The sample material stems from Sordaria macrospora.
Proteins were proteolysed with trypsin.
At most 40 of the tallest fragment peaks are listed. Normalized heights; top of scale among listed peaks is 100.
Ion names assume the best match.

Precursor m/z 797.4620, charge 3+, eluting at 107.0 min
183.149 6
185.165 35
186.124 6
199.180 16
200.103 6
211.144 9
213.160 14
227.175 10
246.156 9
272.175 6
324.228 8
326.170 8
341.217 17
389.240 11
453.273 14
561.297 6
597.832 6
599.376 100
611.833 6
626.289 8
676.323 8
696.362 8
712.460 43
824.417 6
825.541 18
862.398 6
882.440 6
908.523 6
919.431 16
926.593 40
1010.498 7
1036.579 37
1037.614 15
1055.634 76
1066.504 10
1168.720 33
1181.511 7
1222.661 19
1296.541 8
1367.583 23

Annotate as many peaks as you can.
183.15 -> internal LP-CO; 185.17 -> a2; 186.12 -> internal GK; 199.18 -> internal LL-CO; 200.10 -> internal QA; 211.14 -> internal LP; 213.16 -> b2; 227.18 -> internal LL; 324.23 -> internal LLP; 341.22 -> b3; 389.24 -> y3; 453.27 -> internal PLLE; 599.38 -> y5; 611.83 -> b11++; 626.29 -> internal PVDQW; 712.46 -> y6; 825.54 -> y7; 908.52 -> b9; 926.59 -> y8; 1036.58 -> b10; 1037.61 -> y9-H2O; 1055.63 -> y9; 1168.72 -> y10; 1222.66 -> b11

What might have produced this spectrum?
LVQAGKPVDQWIETLLPLLEK
Estimated probability: 0.99

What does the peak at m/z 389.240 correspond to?
Ion: y3. m/z: 389.240. Corresponds to the last 3 residues (LEK), charge 1+.

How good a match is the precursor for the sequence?
Theory gives m/z 797.4613; the error is then +0.9 ppm.

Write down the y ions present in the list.
y3, y5, y6, y7, y8, y9 and y10.

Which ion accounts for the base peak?
Ion y5 is the peak at m/z 599.376: the last 5 residues (PLLEK), charge 1+.